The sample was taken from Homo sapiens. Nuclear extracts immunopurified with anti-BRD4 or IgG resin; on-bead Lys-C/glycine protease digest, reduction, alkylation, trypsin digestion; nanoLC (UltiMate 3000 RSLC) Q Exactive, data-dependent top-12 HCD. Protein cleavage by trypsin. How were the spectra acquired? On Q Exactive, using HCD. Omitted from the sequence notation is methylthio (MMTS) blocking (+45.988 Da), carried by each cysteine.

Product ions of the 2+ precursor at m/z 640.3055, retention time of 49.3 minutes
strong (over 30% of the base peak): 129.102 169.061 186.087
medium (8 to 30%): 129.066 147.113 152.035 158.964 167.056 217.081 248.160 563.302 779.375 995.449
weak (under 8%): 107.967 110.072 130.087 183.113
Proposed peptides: {"GQVSESEDSITK": "99%"}
Molecular formula: C51H86N14O24
Theoretical neutral mass: 1278.5939 Da
Error: +2.0 ppm
Matched intensity: 78%
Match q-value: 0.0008
Protein match: Chromosome-associated kinesin KIF4A (KIF4A, O95239)
Position in protein: 807-818
Peak assignments:
129.102  y1-H2O
130.087  y1-NH3
147.113  y1
169.061  b2-NH3
186.087  b2
217.081  internal-SE
248.160  y2
563.302  y5
779.375  y7
995.449  y9